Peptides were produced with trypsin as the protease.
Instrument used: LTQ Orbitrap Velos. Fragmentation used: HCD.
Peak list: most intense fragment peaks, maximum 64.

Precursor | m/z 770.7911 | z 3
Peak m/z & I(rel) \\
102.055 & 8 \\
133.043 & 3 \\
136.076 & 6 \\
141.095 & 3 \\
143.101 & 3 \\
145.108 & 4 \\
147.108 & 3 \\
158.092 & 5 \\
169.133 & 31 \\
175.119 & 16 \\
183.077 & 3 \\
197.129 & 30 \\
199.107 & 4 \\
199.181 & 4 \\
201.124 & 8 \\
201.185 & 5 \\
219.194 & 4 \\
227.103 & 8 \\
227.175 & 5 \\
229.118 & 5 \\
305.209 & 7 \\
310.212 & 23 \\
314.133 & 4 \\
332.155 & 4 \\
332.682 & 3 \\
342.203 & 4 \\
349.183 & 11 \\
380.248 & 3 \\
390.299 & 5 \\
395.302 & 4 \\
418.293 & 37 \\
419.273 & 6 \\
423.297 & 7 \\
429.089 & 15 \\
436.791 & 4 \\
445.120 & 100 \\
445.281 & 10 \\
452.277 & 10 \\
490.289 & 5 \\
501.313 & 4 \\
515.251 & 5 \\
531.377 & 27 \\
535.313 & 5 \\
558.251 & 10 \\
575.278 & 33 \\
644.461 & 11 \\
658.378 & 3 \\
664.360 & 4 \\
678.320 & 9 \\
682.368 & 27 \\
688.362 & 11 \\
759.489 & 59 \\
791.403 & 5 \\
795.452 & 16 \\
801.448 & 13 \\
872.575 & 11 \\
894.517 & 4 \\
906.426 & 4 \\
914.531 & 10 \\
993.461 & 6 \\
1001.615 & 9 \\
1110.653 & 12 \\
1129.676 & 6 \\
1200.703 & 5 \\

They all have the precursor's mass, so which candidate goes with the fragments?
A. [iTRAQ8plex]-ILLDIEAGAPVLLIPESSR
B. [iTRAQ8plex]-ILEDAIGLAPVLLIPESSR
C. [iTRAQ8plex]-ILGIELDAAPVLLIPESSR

It's A: [iTRAQ8plex]-ILLDIEAGAPVLLIPESSR.

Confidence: firm
Identified fragments: b(4) (759.49) | b(1) (418.29) | y(5) (575.28) | internal-PV-CO (169.13) | internal-PV (197.13) | b(2) (531.38) | internal-PVL (310.21) | y(1) (175.12) | y(7) (801.45) | y(10) (1110.65) | y(6) (688.36) | y(3) (349.18) | b(5) (872.58) | b(3) (644.46) | y(8) (914.53) | y(5)-NH3 (558.25) | b(6) (1001.62) | internal-PE (227.10) | immonium E (102.06) | internal-LD-CO (201.12) | intact tag (305.21) | internal-PVLL (423.30) | b(8) (1129.68) | internal-LD (229.12) | a(1) (390.30) | y(1)-NH3 (158.09) | b(9) (1200.70) | internal-LL (227.18) | internal-PES (314.13) | internal-LL-CO (199.18) | internal-LLD (342.20) | internal-PE-CO (199.11) | y(3)-NH3 (332.16)